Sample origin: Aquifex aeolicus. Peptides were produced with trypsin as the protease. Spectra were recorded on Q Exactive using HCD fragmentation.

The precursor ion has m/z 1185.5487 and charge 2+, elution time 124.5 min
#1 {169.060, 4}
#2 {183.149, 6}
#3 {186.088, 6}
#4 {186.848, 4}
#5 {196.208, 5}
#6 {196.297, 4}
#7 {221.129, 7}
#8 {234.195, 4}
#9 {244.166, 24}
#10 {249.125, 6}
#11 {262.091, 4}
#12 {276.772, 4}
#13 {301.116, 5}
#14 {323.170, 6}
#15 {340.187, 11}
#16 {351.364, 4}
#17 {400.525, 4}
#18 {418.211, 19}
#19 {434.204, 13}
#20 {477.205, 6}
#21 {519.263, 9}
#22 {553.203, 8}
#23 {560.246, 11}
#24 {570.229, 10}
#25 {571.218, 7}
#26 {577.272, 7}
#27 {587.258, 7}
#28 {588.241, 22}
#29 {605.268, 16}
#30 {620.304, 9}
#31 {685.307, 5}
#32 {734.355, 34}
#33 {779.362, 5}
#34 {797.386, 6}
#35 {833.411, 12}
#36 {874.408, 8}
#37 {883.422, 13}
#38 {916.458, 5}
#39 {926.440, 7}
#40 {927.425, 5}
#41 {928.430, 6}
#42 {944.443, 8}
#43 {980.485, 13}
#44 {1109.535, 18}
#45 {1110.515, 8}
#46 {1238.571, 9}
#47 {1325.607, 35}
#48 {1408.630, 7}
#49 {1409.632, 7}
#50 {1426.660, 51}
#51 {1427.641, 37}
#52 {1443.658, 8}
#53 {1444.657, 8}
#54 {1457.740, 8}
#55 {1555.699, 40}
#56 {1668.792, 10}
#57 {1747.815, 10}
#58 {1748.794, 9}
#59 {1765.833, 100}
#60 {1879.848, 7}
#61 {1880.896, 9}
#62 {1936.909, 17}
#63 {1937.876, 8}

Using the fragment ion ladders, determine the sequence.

At charge 2+, a precursor m/z of 1185.5487 gives a neutral mass of 2369.083 Da.

y series, C-terminal end first, starting from the mass of water plus a proton (19.018):
y2 244.166: +225.148 = possibly K + P (order not shown)
y? 418.211: +174.045 = perhaps S + S
y? 519.263: +101.052 = T
y? 620.304: +101.041 = T
y? 734.355: +114.051 = N
y? 833.411: +99.056 = V
y? 980.485: +147.074 = F
y? 1109.535: +129.050 = E
y? 1238.571: +129.036 = E
y? 1325.607: +87.036 = S
y? 1426.660: +101.053 = T
y? 1555.699: +129.039 = E
y? 1668.792: +113.093 = L/I
y? 1765.833: +97.041 = P
y? 1936.909: +171.076 = possibly G + N (order not shown)
What remains between the final y ion and the whole peptide (MH+)? 433.18 = a gap of unknown composition

Starting from a proton (1.007), the b series reads from the N-terminus:
b2 249.125: +248.118 = possibly F + T (order not shown)
b4 434.204: +185.079 = possibly A + N, or G + Q (order not shown)
b6 605.268: +171.064 = possibly G + N (order not shown)
b? 944.443: +339.175 = a gap of unknown composition

So far the sequence reads {248.118}{185.079}{171.064}PLETSEEFVNTT{174.045}{225.148}, with masses in place of the unread parts. I and L are not distinguished.

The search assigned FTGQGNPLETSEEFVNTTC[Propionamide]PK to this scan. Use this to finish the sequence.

248.118 = FT (calculated 248.116)
185.079 = GQ (calculated 185.080)
171.064 = GN (calculated 171.064)
174.045 = C[Propionamide] (calculated 174.046)
225.148 = PK (calculated 225.148)
Calculated mass 2369.085 Da; observed 2369.083 Da.

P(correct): 90%
Interpreted peaks: [(186.088, "internal GQ"), (221.129, "a2"), (244.166, "y2"), (249.125, "b2"), (340.187, "internal PLE"), (418.211, "y3"), (434.204, "b4"), (519.263, "y4"), (577.272, "a6"), (587.258, "b6-18"), (588.241, "b6-17"), (605.268, "b6"), (620.304, "y5"), (685.307, "b7-17"), (734.355, "y6"), (797.386, "b8-18"), (833.411, "y7"), (874.408, "y15-18^2"), (883.422, "y15^2"), (916.458, "a9"), (926.440, "b9-18"), (927.425, "b9-17"), (944.443, "b9"), (980.485, "y8"), (1109.535, "y9"), (1238.571, "y10"), (1325.607, "y11"), (1408.630, "y12-18"), (1409.632, "y12-17"), (1426.660, "y12"), (1555.699, "y13"), (1668.792, "y14"), (1747.815, "y15-18"), (1748.794, "y15-17"), (1765.833, "y15"), (1879.848, "y16"), (1936.909, "y17")]